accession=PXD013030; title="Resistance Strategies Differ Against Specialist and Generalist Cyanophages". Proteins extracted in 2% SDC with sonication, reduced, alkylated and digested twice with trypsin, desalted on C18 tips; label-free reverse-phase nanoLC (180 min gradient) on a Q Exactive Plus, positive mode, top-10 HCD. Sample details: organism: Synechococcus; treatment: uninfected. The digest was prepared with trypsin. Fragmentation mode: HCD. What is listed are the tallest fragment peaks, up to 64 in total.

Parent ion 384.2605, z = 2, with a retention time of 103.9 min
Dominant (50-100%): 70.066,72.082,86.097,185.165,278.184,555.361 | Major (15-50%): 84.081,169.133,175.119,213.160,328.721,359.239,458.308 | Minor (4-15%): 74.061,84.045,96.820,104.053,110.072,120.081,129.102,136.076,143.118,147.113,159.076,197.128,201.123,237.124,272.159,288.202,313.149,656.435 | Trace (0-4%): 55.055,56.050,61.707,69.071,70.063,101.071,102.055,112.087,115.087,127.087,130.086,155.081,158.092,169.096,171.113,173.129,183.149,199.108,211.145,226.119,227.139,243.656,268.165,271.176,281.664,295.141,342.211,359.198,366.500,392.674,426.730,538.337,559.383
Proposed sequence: VLPVALR
Confidence: 0.99
Not ruled out: none close
PTMs: none; Elemental formula: C36H66N10O8; Theoretical neutral mass: 766.5065 Da; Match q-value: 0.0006; Neutral mass: 766.506 Da; Residues the ladder does not order: V1-L2
Assigned peaks:
| m/z | ion |
|---|---|
| 70.066 | immonium P |
| 72.082 | immonium V |
| 86.097 | immonium L/I |
| 112.087 | immonium R-NH3 |
| 143.118 | int. VA-CO |
| 158.092 | y1-NH3 |
| 169.133 | int. PV-CO |
| 171.113 | int. VA |
| 175.119 | y1 |
| 183.149 | int. LP-CO |
| 185.165 | a2 |
| 197.128 | int. PV |
| 211.145 | int. LP |
| 213.160 | b2 |
| 268.165 | int. PVA |
| 271.176 | y2-NH3 |
| 278.184 | y5 2+ |
| 288.202 | y2 |
| 342.211 | y3-NH3 |
| 359.239 | y3 |
| 458.308 | y4 |
| 538.337 | y5-NH3 |
| 555.361 | y5 |